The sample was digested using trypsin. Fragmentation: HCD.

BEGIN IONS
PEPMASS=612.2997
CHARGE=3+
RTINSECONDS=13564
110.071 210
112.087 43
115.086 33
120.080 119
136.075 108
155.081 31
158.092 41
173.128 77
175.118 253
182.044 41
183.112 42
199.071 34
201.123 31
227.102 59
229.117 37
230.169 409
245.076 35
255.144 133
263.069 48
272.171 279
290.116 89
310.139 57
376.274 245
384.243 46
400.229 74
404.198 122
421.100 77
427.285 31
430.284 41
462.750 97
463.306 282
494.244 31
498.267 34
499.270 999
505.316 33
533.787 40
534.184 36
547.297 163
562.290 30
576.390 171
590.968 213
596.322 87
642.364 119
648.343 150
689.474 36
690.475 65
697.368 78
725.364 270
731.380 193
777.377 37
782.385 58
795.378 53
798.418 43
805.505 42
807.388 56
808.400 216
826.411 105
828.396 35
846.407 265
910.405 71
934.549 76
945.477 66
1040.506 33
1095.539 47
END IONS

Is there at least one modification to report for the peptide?
Yes. On the peptide: a TMT 6/10/11-plex tag on the N-terminus and oxidation on M9.

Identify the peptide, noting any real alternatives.
(+229.16)-PGDPETVDM(+15.99)TFQPR
Confidence in the match: 0.99

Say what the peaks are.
{"112.087": "imm. R-NH3", "120.080": "imm. F", "158.092": "y1-NH3", "173.128": "int(TV-CO)", "175.118": "y1", "183.112": "int(TV-H2O)", "201.123": "int(TV)", "227.102": "int(PE)", "230.169": "intact tag", "255.144": "y2-NH3", "263.069": "int(DM(+15.99))", "272.171": "y2", "384.243": "b2", "400.229": "y3", "499.270": "b3", "547.297": "y4", "590.968": "precursor-CH4SO+++", "596.322": "b4", "648.343": "y5", "697.368": "a5", "725.364": "b5", "731.380": "y6-CH4SO", "795.378": "y6", "798.418": "a6", "808.400": "b6-H2O", "826.411": "b6", "846.407": "y7-CH4SO", "910.405": "y7", "945.477": "y8-CH4SO", "1040.506": "b8"}

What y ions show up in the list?
y1, y2, y3, y4, y5, y6 and y7.

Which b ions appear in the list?
b2, b3, b4, b5, b6 and b8.

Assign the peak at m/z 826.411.
The ion b6 gives the peak at m/z 826.411; it corresponds to the first 6 residues (PGDPET), charge 1+.